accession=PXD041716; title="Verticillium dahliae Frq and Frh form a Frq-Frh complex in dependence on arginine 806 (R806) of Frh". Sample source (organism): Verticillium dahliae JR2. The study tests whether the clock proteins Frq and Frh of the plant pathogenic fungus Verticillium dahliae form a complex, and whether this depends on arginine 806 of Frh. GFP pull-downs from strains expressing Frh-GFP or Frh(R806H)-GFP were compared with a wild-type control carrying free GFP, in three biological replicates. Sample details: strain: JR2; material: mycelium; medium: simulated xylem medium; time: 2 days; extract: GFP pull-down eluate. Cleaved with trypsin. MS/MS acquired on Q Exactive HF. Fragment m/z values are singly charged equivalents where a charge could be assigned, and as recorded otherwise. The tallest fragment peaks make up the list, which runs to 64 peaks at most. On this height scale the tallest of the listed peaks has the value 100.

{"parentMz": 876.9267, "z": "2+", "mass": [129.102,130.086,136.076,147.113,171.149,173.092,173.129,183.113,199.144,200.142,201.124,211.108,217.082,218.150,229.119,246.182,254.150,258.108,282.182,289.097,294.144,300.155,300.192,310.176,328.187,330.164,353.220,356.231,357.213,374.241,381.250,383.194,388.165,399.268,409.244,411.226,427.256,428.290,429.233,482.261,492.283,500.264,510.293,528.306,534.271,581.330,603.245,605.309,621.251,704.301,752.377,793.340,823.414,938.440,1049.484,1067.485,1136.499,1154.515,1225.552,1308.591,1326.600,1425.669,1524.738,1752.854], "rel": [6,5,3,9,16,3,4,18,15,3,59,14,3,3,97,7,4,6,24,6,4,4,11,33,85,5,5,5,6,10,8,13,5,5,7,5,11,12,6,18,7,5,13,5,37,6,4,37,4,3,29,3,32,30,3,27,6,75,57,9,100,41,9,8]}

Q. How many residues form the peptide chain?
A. Its length is 16 residues.

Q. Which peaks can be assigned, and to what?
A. 147.113 = y1; 246.182 = y2; 374.241 = y3; 534.271 = y4; 605.309 = y5; 752.377 = y6; 823.414 = y7; 938.440 = y8; 1067.485 = y9; 1154.515 = y10; 1225.552 = y11; 1326.600 = y12; 1425.669 = y13; 1524.738 = y14; 229.119 = b2; 328.187 = b3; 427.256 = b4; 528.306 = b5; 129.102 = y1-18; 130.086 = y1-17; 356.231 = y3-18; 357.213 = y3-17; 1136.499 = y10-18; 1308.591 = y12-18; 211.108 = b2-18; 310.176 = b3-18; 409.244 = b4-18; 510.293 = b5-18; 581.330 = b6-18; 201.124 = a2; 300.192 = a3; 1752.854 = p; 171.149 = int VV-28; 173.092 = int TA; 199.144 = int VV; 217.082 = int SE; 289.097 = int C[+57.0215]Q; 388.165 = int C[+57.0215]QV

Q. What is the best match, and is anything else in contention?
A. EVVVTASEDAFAC[+57.0215]QVK (99%)

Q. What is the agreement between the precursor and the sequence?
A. The calculated m/z is 876.9273, so the error is -0.7 ppm.

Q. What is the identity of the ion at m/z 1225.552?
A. It is y11 at m/z 1225.552: the last 11 residues (ASEDAFACQVK), charge 1+.

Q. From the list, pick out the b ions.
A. b2, b3, b4 and b5.